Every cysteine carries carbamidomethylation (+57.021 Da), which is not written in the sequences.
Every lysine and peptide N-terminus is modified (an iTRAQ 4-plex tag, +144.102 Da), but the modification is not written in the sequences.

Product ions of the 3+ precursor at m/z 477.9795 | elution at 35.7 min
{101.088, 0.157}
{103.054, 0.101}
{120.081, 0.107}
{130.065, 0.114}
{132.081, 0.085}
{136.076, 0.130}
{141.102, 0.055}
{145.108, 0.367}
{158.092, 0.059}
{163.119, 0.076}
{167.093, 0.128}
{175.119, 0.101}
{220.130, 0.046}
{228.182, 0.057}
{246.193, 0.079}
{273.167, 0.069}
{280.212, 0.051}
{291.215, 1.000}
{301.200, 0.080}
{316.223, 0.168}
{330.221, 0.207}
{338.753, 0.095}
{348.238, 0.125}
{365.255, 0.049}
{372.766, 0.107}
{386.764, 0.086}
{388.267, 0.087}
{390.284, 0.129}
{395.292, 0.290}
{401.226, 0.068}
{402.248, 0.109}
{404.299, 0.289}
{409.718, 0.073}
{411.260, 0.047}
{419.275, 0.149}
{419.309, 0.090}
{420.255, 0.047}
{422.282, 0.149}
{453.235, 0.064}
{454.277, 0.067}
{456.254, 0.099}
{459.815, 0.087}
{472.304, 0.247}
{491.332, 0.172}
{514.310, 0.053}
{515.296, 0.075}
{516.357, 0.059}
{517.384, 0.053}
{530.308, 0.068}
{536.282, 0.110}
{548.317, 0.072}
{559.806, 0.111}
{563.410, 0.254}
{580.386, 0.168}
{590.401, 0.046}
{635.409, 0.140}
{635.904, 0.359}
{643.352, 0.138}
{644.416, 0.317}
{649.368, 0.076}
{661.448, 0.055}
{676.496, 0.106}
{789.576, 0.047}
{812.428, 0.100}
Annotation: y1+ = 291.215 | whole tag = 145.108 | y4++ = 395.292 | y2+ = 563.410 | parent-NH3+++ = 472.304 | y8++ = 580.386 | b5+ = 643.352 | y3+ = 676.496 | y3++ = 338.753 | y5++ = 459.815 | b1+ = 273.167 | b3+ = 401.226 | y6++ = 516.357 | b4+ = 514.310 | y4+ = 789.576
First choice: QGALELIKK
Probability: 99%
Modifications: only the fixed ones | Bond coverage: 7 of 8 | Observed mass: 1430.917 Da | Residues whose order the peaks leave open: G2-A3

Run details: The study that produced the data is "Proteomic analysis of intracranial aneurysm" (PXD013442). Sample origin: Homo sapiens. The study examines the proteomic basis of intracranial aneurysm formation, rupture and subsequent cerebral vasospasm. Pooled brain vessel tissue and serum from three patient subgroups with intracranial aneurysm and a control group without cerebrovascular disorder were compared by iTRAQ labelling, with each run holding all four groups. Sample details: material: brain vessel tissue; groups in itraq mix: control and three intracranial aneurysm subgroups (pooled). Digestion was done with trypsin. Acquisition details: instrument LTQ Orbitrap, fragmentation HCD.